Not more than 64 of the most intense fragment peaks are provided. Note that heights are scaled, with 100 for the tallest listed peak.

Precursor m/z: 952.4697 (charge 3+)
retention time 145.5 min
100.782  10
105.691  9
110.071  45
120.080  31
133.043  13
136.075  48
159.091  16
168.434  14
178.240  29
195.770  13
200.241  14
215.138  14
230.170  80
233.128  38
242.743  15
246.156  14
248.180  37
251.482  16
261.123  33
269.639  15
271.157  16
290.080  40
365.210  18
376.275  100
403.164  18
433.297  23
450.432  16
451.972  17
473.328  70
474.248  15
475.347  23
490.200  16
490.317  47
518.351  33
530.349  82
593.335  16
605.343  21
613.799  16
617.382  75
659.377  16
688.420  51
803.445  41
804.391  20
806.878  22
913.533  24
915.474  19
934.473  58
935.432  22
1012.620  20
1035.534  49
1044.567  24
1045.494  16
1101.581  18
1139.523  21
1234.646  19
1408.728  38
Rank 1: C[+57.0215]ELSSSVQTDINLPYLTMDASGPK[+229.1629], near certain
Molecular formula: C119[13C]4H200N29[15N]O43S2
Monoisotopic mass: 2854.3932 Da
Mass error: -2.1 ppm
Intensity explained: 49%
Bond coverage: 11 of 23
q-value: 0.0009
Protein match: Stress-70 protein, mitochondrial (HSPA9, A0ABI7Z9Y6)
Position in protein: 317-340
Protein's organism: Felis catus
Identified fragments: 376.28 = y1+, 473.33 = y2+, 530.35 = y3+, 617.38 = y4+, 688.42 = y5+, 803.45 = y6+, 1035.53 = y8+, 1408.73 = y11+, 290.08 = b2+, 403.16 = b3+, 490.20 = b4+, 133.04 = a1+, 215.14 = internal LT, 233.13 = internal PY-CO, 261.12 = internal PY, 136.08 = Imm-Y, 230.17 = whole tag

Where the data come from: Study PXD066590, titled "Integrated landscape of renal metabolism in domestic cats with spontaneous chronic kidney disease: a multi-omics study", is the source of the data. Biological source: Felis catus. Sample conditions: material: kidney cortex. The protease here was trypsin. Instrument for these spectra: Orbitrap Fusion Lumos.